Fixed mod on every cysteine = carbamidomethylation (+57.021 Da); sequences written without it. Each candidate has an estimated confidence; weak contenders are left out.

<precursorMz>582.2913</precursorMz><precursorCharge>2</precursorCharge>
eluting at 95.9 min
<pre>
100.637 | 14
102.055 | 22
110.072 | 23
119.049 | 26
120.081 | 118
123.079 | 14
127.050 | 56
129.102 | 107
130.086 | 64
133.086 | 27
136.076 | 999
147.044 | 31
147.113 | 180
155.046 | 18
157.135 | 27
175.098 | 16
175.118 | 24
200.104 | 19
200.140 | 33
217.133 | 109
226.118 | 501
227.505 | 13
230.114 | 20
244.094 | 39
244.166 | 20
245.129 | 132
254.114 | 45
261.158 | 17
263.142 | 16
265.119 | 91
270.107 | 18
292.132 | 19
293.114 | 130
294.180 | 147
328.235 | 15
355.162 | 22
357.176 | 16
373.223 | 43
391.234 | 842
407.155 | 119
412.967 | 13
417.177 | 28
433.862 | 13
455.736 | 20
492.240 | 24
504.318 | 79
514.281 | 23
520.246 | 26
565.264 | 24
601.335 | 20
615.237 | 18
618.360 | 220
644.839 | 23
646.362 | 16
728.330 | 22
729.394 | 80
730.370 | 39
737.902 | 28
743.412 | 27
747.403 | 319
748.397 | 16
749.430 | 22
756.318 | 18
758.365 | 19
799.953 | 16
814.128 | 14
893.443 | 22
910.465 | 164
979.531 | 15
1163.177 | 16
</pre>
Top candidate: D(-h2o)GVYENIPFK
Probability: 85%
Mods: dehydration on D1
Formula: C55H78N12O16
Theoretical neutral mass: 1162.5659 Da
Cleavages seen: 8 of 9
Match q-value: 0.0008
Organism: Saccharomyces cerevisiae
Precursor neutral mass: 1162.568 Da
Order not fixed by the main ion series: D1-G2
Fragment assignments: 147.113 = y1 | 294.180 = y2 | 391.234 = y3 | 504.318 = y4 | 618.360 = y5 | 747.403 = y6 | 910.465 = y7 | 455.736 = y7^2 | 155.046 = b2 | 254.114 = b3 | 417.177 = b4 | 129.102 = y1-H2O | 130.086 = y1-NH3 | 373.223 = y3-H2O | 601.335 = y5-NH3 | 729.394 = y6-H2O | 730.370 = y6-NH3 | 893.443 = y7-NH3 | 756.318 = b7-NH3 | 127.050 = a2 | 226.118 = a3 | 217.133 = internal PF-CO | 244.094 = internal EN | 245.129 = internal PF | 265.119 = internal YE-CO | 293.114 = internal YE | 357.176 = internal ENI | 407.155 = internal YEN | 102.055 = immonium E | 120.081 = immonium F | 136.076 = immonium Y

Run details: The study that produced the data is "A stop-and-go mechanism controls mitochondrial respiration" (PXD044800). Sample species: Saccharomyces cerevisiae. Mitochondria solubilised in digitonin for blue-native PAGE slices, or in Laemmli buffer for SDS-PAGE sections; in-gel tryptic digestion; nano-LC C18 reversed phase; Orbitrap Exploris 480, positive mode, data-dependent HCD MS/MS, label-free. Experimental condition: material: mitochondria. Digestion protease: trypsin. These spectra were measured on Orbitrap Exploris 480.